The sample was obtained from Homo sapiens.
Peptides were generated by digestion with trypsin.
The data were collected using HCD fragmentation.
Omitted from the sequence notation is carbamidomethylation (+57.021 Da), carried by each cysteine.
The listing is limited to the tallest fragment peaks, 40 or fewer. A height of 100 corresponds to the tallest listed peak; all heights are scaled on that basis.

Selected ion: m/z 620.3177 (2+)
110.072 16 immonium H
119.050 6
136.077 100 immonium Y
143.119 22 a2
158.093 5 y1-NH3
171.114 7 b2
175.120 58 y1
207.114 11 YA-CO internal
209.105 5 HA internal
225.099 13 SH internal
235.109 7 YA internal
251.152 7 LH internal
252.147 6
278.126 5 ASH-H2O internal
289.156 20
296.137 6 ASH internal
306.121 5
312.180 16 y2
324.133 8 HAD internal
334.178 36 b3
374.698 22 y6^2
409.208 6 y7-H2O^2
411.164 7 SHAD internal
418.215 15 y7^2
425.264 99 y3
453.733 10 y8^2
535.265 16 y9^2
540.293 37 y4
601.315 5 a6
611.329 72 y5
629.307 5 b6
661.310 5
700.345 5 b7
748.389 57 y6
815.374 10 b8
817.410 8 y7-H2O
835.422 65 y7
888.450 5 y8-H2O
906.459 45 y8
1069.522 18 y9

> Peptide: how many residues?
The peptide has 11 residues.

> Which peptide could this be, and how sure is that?
GLYASHADLHR
ID confidence: 99%

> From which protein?
Ectonucleoside triphosphate diphosphohydrolase 4 (ENTPD4, Q9Y227), residues 475 to 485.